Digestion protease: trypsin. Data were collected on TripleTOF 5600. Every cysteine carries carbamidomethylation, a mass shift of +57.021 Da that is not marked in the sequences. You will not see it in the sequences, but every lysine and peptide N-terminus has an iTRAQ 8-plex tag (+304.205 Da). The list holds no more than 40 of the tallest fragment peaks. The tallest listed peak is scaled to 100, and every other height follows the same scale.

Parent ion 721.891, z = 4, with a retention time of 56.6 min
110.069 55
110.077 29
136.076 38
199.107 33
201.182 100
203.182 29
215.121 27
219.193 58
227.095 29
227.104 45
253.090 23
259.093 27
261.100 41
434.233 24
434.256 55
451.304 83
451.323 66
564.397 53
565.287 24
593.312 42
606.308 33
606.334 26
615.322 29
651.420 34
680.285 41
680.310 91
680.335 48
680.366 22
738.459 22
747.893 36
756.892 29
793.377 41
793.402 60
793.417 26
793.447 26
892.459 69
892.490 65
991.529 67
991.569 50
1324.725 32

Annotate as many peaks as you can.
680.310	b3+
991.529	b6+
451.323	y1+
892.490	b5+
793.402	b4+
434.256	b1+
110.069	H immonium
564.397	y2+
136.076	Y immonium
651.420	y3+
1324.725	b9-H2O+
756.892	b11-H2O++
615.322	b8++
606.334	b8-H2O++
565.287	b2+
738.459	y4+

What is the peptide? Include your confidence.
EMDIVVHTLSTYPELNSSIK
Confidence: 99%
Next best: none

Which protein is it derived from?
Similar to Vacuolar protein sorting 26 homolog (VPS26 protein homolog), isoform CRA_a (Vps26b, M0R4K2), residues 144 to 163; number of other genes with the same peptide: 1.

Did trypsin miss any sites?
There are none.